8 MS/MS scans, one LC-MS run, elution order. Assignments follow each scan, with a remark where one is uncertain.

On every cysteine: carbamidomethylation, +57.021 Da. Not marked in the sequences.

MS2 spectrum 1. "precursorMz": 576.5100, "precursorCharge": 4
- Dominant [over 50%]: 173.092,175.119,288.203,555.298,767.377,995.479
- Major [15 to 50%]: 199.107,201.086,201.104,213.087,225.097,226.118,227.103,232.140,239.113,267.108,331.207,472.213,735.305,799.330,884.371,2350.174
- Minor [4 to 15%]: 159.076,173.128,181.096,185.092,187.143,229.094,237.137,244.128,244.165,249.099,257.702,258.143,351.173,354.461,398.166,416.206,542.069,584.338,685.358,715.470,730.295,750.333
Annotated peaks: y1 +R at 175.119, y2 +G at 232.140, y3 +V at 331.207, y5 +SH at 555.298, y7 +PD at 767.377, y9 +PM at 995.479, b2 +AE at 201.086, a2 at 173.092, int. PD-CO at 185.092, int. EP-CO at 199.107, int. PD at 213.087, int. SH at 225.097, int. EP at 227.103, int. HE-CO at 239.113, int. DK at 244.128, int. HE-H2O at 249.099, int. HE at 267.108, int. PDGQ at 398.166
Candidates:
1) AEEDKPDGQAHEPMPDSHVGR as its M+1 isotope	good
Modifications: none | Calculated monoisotopic mass: 2301.0080 Da | Observed mass: 2302.011 Da (M+1 peak) | Order taken from the database: A1-E2, E3-E12, P13-M14, P15-D16, S17-H18

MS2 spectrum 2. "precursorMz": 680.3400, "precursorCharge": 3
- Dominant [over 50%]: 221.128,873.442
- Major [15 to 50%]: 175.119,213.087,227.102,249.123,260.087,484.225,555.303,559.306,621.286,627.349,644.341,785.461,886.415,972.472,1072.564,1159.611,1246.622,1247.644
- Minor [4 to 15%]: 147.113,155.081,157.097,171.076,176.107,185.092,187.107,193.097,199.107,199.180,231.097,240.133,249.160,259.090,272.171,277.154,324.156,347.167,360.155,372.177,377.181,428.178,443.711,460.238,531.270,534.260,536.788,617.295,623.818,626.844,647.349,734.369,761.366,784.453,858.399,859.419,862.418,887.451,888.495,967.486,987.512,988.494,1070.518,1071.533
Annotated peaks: y1 +R at 175.119, y3 +GD at 347.167, y4 +H at 484.225, y5 +H at 621.286, y6 +L at 734.369, y7 +Q at 862.418, y9 +PI at 1072.564, y9++ at 536.788, y11 +SS at 1246.622, y11++ at 623.818, b2 +TF at 249.123, a2 at 221.128
Candidates:
1) TFVNGSSVSSPIQLHHGDR as its M+1 isotope	tentative
2) TFVN(deam)GSSVSSPIQLHHGDR	speculative
Either deamidation, or the instrument picked a heavier isotope.
Observed mass: 2037.998 Da (M+1 peak)

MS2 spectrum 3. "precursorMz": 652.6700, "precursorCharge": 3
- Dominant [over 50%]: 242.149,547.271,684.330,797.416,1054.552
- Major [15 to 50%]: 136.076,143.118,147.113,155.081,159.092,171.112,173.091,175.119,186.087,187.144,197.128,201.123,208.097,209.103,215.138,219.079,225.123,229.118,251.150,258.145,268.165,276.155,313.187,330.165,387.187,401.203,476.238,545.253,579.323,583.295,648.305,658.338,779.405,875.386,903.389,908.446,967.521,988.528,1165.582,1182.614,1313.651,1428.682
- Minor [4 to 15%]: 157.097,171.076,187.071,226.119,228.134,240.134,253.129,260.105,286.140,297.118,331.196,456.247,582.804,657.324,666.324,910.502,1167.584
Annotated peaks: y1 +K at 147.113, y2 +E at 276.155, y4 +AE at 476.238, y5 +A at 547.271, y6 +H at 684.330, y7 +I at 797.416, y8 +I at 910.502, y9 +G at 967.521, y10 +S at 1054.552, y11 +Q at 1182.614, y12 +M at 1313.651, y12++ at 657.324, y13 +D at 1428.682, b2 +LQ at 242.149, b3 +A at 313.187, y2-H2O at 258.145, y3-H2O at 387.187, y6-H2O at 666.324, y7-H2O at 779.405, y11-NH3 at 1165.582, y11-H2O++ at 582.804, y11-NH3++ at 583.295, b2-NH3 at 225.123, int. GI-CO at 143.118, int. AT-H2O at 155.081, int. GI at 171.112, int. AT at 173.091, int. TL-CO at 187.144, int. TL-H2O at 197.128, int. LD-CO at 201.123, int. HA at 209.103, int. TL at 215.138, int. LD at 229.118, int. IH at 251.150, int. MQ at 260.105, int. TLD at 330.165, int. ATLD at 401.203
Candidates:
1) LQATLDMQSGIIHAAEEK as its M+1 isotope	good
Modifications: none | Calculated monoisotopic mass: 1953.9830 Da | Observed mass: 1954.988 Da (M+1 peak) | Order taken from the database: L1-Q2, T4-L5, A15-E16

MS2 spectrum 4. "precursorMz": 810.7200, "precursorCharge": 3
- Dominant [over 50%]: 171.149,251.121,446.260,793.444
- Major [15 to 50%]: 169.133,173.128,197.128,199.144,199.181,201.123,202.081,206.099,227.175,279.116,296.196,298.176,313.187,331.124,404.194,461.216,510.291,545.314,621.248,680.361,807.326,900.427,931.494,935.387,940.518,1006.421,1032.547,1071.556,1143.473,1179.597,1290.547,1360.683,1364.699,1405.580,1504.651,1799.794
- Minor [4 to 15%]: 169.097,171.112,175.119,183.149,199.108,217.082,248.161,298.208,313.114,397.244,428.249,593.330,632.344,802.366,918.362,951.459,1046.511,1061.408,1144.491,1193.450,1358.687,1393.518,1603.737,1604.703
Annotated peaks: y3 +PCK at 404.194, y4 +G at 461.216, y5 +C at 621.248, y6 +W at 807.326, y7 +Q at 935.387, y8 +A at 1006.421, y9 +H at 1143.473, y10 +F at 1290.547, y11 +D at 1405.580, y12 +V at 1504.651, y13 +V at 1603.737, y13++ at 802.366, y15++ +PV at 900.427, b2 +VV at 199.144, b3 +N at 313.187, y7-NH3 at 918.362, a2 at 171.149, int. PVV at 296.196, int. TPV at 298.176, int. NSE-H2O at 313.114, int. NSE at 331.124, int. TPVV at 397.244, int. PVVVD at 510.291
Candidates:
1) VVNSETPVVVDFHAQWCGPCK as its M+1 isotope	good
Modifications: only the fixed ones | Calculated monoisotopic mass: 2428.1304 Da | Observed mass: 2429.138 Da (M+1 peak) | Order taken from the database: S4-T6, P7-V8, P19-K21

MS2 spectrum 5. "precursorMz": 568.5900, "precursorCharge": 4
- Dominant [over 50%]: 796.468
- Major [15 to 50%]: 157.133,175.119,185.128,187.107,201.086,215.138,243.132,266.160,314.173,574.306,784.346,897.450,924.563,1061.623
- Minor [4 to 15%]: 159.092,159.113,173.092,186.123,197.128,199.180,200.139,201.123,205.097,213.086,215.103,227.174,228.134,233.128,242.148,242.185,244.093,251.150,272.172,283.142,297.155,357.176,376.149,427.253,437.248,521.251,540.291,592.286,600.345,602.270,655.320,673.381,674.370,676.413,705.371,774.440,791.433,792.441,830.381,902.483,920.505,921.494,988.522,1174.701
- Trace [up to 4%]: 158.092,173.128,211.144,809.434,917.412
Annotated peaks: y1 +R at 175.119, y2 +P at 272.172, y5 +SLQ at 600.345, y7 +PV at 796.468, y8 +K at 924.563, y9 +H at 1061.623, y10 +I at 1174.701, b2 +IA at 185.128, b3 +E at 314.173, b4 +L at 427.253, y1-NH3 at 158.092, a2 at 157.133, int. LEN at 357.176
Candidates:
1) IAELLENVTLIHKPVSLQPR as its M+1 isotope	good
Modifications: none | Calculated monoisotopic mass: 2269.3158 Da | Observed mass: 2270.331 Da (M+1 peak) | Order taken from the database: I1-A2, L5-L10, P14-V15, S16-Q18

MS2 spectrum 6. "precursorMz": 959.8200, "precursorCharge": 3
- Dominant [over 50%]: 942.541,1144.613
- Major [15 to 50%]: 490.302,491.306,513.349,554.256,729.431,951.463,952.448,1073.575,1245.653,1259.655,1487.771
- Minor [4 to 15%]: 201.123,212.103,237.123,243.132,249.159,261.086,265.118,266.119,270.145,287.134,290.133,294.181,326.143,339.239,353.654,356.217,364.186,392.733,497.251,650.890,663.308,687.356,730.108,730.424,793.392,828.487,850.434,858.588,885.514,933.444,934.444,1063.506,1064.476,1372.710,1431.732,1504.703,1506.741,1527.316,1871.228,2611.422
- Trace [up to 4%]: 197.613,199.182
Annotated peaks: y4 at 513.349, y6 +SE at 729.431, y7 +V at 828.487, y8 +G at 885.514, y9 +G at 942.541, y10 +M at 1073.575, y11 +W at 1259.655, y13 +DI at 1487.771, b6 at 793.392, b8 +GT at 951.463, b13 at 1504.703, y6-H2O++ at 356.217, b8-H2O at 933.444, b8-NH3 at 934.444, int. PN at 212.103, int. PNN at 326.143, int. PLK at 339.239, int. PNNID at 554.256
Candidates:
1) KLMEQYGTPNNIDIWMGGVSEPLKR as its M+1 isotope	good
Modifications: none | Calculated monoisotopic mass: 2875.4361 Da | Observed mass: 2876.438 Da (M+1 peak) | Order taken from the database: K1-Y6, G7-T8, P9-I12, S20-E21, P22-R25

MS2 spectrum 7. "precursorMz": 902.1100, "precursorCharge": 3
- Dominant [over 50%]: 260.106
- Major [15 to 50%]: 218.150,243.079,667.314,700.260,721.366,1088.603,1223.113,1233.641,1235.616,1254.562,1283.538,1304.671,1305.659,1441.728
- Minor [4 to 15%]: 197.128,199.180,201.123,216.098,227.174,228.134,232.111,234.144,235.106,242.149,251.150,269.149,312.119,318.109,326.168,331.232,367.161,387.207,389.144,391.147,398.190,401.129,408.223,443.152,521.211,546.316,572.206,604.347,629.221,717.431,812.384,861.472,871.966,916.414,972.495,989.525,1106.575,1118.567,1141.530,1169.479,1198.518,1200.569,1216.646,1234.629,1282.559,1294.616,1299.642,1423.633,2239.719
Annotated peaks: y2 +AK at 218.150, y3 +L at 331.232, y5 +CL at 604.347, y6 +L at 717.431, y10 at 1233.641, y11 +A at 1304.671, y12 +H at 1441.728, y12++ at 721.366, b2 +MQ at 260.106, b3 +M at 391.147, y2-NH3 at 201.123, b2-NH3 at 243.079, a2 at 232.111, int. LCL at 387.207
Candidates:
1) MQMNTNQLTSIHADLCQLCLLAK as its M+1 isotope	fair
Observed mass: 2703.308 Da (M+1 peak)

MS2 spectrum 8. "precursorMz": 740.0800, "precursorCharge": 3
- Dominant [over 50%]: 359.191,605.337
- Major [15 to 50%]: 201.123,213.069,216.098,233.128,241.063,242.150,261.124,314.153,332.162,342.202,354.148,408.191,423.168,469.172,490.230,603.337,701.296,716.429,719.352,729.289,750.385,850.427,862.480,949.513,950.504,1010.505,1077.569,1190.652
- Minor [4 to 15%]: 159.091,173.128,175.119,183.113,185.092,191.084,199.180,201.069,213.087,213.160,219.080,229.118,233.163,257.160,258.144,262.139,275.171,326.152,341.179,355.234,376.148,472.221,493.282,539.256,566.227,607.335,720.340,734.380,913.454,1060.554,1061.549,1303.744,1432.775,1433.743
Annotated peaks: y1 +R at 175.119, y5 at 605.337, y6 +E at 734.380, y7 +K at 862.480, y8 +S at 949.513, y9 +Q at 1077.569, y10 +L at 1190.652, y11 +I at 1303.744, y12 +E at 1432.775, b2 +MS at 219.080, b3 +L at 332.162, y2-NH3 at 257.160, y9-NH3 at 1060.554, b2-H2O at 201.069, b3-H2O at 314.153, a2 at 191.084, int. LVE at 342.202, int. LLQ at 355.234, y9-NH3 isotope at 1061.549
Candidates:
1) MSLLQLVEILQSKEPAYVR as its M+1 isotope	good
2) MSLLQ(deam)LVEILQSKEPAYVR	speculative
Either deamidation, or the instrument picked a heavier isotope.
Modifications: none | Calculated monoisotopic mass: 2216.2239 Da | Observed mass: 2217.218 Da (M+1 peak) | Order taken from the database: M1-S2, L4-V7, P15-V18

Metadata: Sample source (organism): Homo sapiens. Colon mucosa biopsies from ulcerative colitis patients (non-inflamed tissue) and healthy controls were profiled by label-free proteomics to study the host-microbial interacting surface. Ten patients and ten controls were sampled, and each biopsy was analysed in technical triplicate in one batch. Experimental condition: material: colon mucosa biopsy (sigmoid); clinical group: ulcerative colitis (non-inflamed tissue); method: nanoLC C18, Q Exactive Plus, positive DDA, label-free. The protein sample was treated with trypsin for digestion. The experiment used HCD for fragmentation.